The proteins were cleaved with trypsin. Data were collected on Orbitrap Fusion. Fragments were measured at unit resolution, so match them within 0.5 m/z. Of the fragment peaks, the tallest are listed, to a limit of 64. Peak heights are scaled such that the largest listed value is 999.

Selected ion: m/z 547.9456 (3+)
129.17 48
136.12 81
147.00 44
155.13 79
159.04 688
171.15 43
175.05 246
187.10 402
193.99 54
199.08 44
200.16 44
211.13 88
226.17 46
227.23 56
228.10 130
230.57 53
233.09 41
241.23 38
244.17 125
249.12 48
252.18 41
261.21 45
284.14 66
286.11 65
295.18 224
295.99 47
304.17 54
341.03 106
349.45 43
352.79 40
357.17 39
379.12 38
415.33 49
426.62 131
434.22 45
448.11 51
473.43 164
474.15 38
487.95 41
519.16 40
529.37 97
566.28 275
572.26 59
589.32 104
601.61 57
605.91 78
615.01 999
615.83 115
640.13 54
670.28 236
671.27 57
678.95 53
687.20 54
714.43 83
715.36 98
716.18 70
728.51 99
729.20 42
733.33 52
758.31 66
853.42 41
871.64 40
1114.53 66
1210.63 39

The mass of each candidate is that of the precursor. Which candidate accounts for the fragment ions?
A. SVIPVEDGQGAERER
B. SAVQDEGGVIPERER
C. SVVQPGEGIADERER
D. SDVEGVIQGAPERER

Answer: C (SVVQPGEGIADERER). b and y ions matched to peaks: 8 for A, 8 for B, 14 for C and 10 for D.

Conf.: very high
Fragment matches: 159.04 -> a2; 175.05 -> y1; 187.10 -> b2; 295.18 -> y4^2+; 304.17 -> y2; 434.22 -> b9^2+; 473.43 -> y8^2+; 566.28 -> y10^2+; 572.26 -> y4-NH3; 589.32 -> y4; 615.01 -> y11^2+; 678.95 -> y12^2+; 728.51 -> y13^2+; 758.31 -> y6-NH3